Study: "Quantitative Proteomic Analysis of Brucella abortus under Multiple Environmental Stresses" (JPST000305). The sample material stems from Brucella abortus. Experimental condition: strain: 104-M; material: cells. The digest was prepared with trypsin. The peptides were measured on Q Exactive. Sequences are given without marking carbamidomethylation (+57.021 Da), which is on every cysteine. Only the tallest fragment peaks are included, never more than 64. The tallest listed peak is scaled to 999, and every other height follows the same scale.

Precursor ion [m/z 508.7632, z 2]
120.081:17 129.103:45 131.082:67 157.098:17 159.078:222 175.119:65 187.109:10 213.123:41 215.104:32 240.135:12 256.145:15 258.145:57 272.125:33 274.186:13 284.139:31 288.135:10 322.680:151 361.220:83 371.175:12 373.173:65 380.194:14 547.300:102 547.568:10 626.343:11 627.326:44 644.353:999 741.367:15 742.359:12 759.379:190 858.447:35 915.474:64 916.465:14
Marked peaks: 175.12 (y1) | 274.19 (y2) | 361.22 (y3) | 547.30 (y4) | 644.35 (y5) | 322.68 (y5 2+) | 759.38 (y6) | 380.19 (y6 2+) | 858.45 (y7) | 915.47 (y8) | 159.08 (b2) | 258.15 (b3) | 373.17 (b4) | 626.34 (y5-H2O) | 627.33 (y5-NH3) | 741.37 (y6-H2O) | 742.36 (y6-NH3) | 240.14 (b3-H2O) | 131.08 (a2) | 129.10 (GV-CO internal) | 157.10 (GV internal) | 187.11 (SV internal) | 215.10 (VD internal) | 256.15 (PW-CO internal) | 272.13 (GVD internal) | 284.14 (PW internal) | 371.18 (PWS internal)
Proposed peptide: TGVDPWSVR (0.99)
Elemental formula: C45H69N13O14
Calculated monoisotopic mass: 1015.5087 Da
Precursor error: +3.1 ppm
Intensity explained: 96%
Backbone bonds with an ion: 8 of 8
Protein: Methionine adenosyltransferase (metK, Q57AA5)
Observed mass: 1015.512 Da